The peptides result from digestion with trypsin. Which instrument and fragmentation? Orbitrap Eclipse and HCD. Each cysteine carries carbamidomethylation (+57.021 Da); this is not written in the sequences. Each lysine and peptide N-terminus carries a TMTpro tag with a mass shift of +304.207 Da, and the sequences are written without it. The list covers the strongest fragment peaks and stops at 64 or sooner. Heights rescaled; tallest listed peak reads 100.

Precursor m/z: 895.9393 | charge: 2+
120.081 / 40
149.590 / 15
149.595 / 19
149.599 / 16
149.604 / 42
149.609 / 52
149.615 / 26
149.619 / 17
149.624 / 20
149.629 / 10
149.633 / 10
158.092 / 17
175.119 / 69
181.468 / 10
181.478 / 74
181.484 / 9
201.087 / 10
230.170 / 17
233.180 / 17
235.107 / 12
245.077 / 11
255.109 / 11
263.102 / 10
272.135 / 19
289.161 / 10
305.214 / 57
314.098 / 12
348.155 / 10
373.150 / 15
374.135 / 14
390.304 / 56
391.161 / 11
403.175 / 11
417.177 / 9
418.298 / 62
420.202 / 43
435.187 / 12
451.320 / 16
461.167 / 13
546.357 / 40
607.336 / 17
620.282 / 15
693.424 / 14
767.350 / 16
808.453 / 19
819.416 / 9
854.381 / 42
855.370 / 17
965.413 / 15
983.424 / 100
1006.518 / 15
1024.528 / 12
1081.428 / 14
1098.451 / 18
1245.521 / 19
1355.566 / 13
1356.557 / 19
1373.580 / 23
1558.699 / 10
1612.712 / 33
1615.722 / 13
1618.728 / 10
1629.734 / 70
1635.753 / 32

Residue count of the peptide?
12 amino acid residues.

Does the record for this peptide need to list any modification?
Yes, it bears deamidation on N4.

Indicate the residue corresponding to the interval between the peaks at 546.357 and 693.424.
gap=147.067; residue=phenylalanine (F); residue mass=147.068

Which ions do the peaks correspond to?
{"y(1) +R": 175.119, "y(2) +N": 289.161, "y(3) +M": 420.202, "y(5) +AE": 620.282, "y(6) +F": 767.350, "y(7) +S": 854.381, "y(8) +E": 983.424, "y(9) +N(deam)": 1098.451, "y(10) +F": 1245.521, "y(11) +Q": 1373.580, "b(1) +I": 418.298, "b(2) +Q": 546.357, "b(3) +F": 693.424, "b(4) +N(deam)": 808.453, "b(6) +ES": 1024.528, "y(1)-NH3": 158.092, "y(2)-NH3": 272.135, "y(3)-NH3": 403.175, "y(8)-H2O": 965.413, "y(9)-NH3": 1081.428, "y(11)-H2O": 1355.566, "y(11)-NH3": 1356.557, "b(6)-H2O": 1006.518, "a(1)": 390.304, "int(AE)": 201.087, "int(SF)": 235.107, "int(N(deam)E)": 245.077, "int(FN(deam))": 263.102, "int(FAE)": 348.155, "int(QFN(deam))": 391.161, "int(ESFA)": 435.187, "F immonium": 120.081, "tag ion": 305.214}

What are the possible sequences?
{"IQFN(deam)ESFAEMNR": "confident"}

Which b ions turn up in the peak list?
b1, b2, b3, b4 and b6.

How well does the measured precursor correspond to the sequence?
Against the calculated m/z of 895.9388, the error is +0.6 ppm.

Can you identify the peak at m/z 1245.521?
The ion y(10) gives the peak at m/z 1245.521; it corresponds to the last 10 residues (FNESFAEMNR), charge 1+.